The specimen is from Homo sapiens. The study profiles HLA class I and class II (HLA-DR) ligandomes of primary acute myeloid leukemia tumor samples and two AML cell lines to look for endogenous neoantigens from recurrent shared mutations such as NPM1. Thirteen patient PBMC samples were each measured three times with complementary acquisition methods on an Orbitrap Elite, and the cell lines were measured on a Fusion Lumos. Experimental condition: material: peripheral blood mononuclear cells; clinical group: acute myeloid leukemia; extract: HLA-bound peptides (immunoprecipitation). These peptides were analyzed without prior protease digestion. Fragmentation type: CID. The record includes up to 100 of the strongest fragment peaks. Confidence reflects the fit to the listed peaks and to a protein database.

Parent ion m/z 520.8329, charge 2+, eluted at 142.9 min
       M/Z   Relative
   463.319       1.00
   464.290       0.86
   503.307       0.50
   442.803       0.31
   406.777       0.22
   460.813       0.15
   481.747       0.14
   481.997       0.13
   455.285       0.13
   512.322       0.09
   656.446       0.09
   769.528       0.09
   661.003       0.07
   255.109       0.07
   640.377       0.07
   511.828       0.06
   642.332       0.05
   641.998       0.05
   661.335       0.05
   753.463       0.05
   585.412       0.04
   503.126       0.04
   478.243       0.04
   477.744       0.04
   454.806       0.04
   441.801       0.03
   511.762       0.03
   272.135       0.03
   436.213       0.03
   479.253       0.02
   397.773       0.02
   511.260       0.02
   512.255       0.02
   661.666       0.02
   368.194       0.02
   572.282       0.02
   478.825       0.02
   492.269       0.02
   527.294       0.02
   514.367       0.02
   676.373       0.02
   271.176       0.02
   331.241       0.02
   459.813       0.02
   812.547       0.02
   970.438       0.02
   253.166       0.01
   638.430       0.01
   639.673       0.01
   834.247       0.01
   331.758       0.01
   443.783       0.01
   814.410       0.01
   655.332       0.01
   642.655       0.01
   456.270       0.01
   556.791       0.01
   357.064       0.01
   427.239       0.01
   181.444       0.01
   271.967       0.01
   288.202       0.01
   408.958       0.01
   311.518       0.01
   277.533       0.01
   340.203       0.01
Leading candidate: DRLAALLRL
Probability correct: 0.99
Mods: none
Theoretical neutral mass: 1039.6502 Da
Bonds covered: 8 of 8
Source protein: Autophagy-related protein 2 homolog A (ATG2A, Q2TAZ0)
Residues the ladder does not order: none
Fragment ions: {"b2-17": 255.11, "y2-17": 271.18, "b2": 272.14, "y2": 288.20, "b3-17": 368.19, "y8-17^2": 454.81, "b8^2": 455.29, "y8^2": 463.32, "prec-18^2": 511.83, "prec-17^2": 512.32, "y4": 514.37, "b5": 527.29, "y5": 585.41, "b6": 640.38, "y6": 656.45, "b7": 753.46, "y7": 769.53}